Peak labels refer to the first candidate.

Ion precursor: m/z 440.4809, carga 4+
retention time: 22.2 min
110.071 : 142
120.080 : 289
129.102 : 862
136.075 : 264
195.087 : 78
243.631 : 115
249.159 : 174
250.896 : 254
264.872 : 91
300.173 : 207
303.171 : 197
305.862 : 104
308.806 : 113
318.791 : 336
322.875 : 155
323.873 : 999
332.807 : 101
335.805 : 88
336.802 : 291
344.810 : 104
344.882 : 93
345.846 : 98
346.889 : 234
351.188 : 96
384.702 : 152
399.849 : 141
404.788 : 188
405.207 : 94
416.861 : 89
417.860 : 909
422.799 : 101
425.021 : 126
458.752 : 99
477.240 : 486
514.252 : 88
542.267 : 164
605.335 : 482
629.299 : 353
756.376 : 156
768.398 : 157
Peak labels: 110.071 is H immonium, 120.080 is F immonium, 136.075 is Y immonium, 195.087 is b2, 351.188 is b3, 405.207 is y3, 514.252 is b4, 542.267 is y4, 629.299 is y5, 756.376 is b6
Peptide: GHRYIEVFKSHRTE, 0.99
Modified residues: none; Chemical formula: C78H119N25O22; Theoretical neutral mass: 1757.8962 Da; Explained intensity: 19%; Cleavages seen: 7 of 13; Protein match: Heterogeneous nuclear ribonucleoprotein F (HNRNPF, P52597); Protein's organism: Homo sapiens; Residues whose order the peaks leave open: G1-H2, I5-E6, V7-K9, R12-E14

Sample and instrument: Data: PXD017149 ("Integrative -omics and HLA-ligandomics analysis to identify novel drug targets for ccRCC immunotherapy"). Sample organism: Homo sapiens. No protease was used to prepare these peptides. Fragmentation: HCD; instrument: LTQ Orbitrap.